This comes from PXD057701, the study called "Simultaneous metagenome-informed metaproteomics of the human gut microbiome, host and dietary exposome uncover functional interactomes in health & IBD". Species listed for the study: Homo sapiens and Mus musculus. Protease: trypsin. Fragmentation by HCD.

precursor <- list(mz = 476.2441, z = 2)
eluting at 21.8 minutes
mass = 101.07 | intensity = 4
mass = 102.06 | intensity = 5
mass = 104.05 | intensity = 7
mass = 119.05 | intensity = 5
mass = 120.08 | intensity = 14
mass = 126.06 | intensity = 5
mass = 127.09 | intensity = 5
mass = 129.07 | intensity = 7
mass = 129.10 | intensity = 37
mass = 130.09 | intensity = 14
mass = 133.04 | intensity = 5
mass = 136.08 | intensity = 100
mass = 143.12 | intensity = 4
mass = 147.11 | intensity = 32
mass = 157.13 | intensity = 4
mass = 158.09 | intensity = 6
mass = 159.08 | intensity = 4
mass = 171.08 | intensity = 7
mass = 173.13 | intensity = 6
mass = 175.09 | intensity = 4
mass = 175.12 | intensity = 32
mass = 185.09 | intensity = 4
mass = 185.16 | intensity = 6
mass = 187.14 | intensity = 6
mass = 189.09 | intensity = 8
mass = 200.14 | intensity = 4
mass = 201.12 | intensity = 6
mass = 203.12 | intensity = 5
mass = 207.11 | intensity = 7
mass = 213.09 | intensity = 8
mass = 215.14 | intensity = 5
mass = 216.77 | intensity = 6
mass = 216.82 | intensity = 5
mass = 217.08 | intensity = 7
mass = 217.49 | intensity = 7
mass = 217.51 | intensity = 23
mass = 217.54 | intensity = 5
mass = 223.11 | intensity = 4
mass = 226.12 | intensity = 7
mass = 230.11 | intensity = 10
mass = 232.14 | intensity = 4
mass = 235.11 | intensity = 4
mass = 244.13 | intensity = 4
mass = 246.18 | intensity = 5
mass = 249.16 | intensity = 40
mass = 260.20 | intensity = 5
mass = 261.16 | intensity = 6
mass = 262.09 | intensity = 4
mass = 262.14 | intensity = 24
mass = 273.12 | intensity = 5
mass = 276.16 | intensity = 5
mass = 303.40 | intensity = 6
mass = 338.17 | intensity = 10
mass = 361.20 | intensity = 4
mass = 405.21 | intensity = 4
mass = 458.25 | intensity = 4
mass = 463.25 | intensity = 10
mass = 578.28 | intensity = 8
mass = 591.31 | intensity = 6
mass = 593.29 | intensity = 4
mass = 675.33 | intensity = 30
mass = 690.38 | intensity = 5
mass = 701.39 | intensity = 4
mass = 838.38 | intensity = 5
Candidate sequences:
  LYPDTTNK [99%]
Modifications: none; Molecular formula: C42H66N10O15; Precursor error: +2.9 ppm; Explained intensity: 49%; Bond coverage: 5 of 7; Source protein: Clarin-3 (Clrn3, Q8BHH8); Residues: 164-171; Species: Mus musculus
Assignments:
| m/z | ion |
|---|---|
| 147.11 | y1 |
| 261.16 | y2 |
| 463.25 | y4 |
| 578.28 | y5 |
| 675.33 | y6 |
| 338.17 | y6++ |
| 129.10 | y1-H2O |
| 130.09 | y1-NH3 |
| 244.13 | y2-NH3 |
| 249.16 | a2 |
| 185.09 | int. PD-CO |
| 189.09 | int. DT-CO |
| 213.09 | int. PD |
| 217.08 | int. DT |
| 136.08 | immonium Y |